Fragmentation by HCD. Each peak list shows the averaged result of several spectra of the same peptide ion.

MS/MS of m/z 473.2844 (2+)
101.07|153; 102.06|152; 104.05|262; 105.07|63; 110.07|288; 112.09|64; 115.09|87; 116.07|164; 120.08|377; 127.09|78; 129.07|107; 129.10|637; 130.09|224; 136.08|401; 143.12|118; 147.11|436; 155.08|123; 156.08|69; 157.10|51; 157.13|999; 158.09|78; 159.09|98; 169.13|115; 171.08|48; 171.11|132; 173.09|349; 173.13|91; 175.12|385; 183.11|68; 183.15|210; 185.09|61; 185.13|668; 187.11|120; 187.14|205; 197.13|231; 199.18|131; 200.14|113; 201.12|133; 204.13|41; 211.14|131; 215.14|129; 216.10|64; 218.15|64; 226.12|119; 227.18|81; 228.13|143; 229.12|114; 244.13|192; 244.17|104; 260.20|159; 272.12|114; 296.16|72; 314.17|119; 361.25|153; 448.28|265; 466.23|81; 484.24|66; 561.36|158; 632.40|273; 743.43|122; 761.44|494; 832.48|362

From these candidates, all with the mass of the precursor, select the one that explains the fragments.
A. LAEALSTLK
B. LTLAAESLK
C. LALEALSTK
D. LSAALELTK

Result: A, LAEALSTLK. Matched ions (b and y): 10 for A, 4 for B, 5 for C and 4 for D.

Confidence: confident
Identified fragments: 147.11 is y1, 260.20 is y2, 361.25 is y3, 448.28 is y4, 561.36 is y5, 632.40 is y6, 761.44 is y7, 832.48 is y8, 185.13 is b2, 314.17 is b3, 129.10 is y1-H2O, 130.09 is y1-NH3, 743.43 is y7-H2O, 296.16 is b3-H2O, 157.13 is a2, 272.12 is int. AEA, 102.06 is imm. E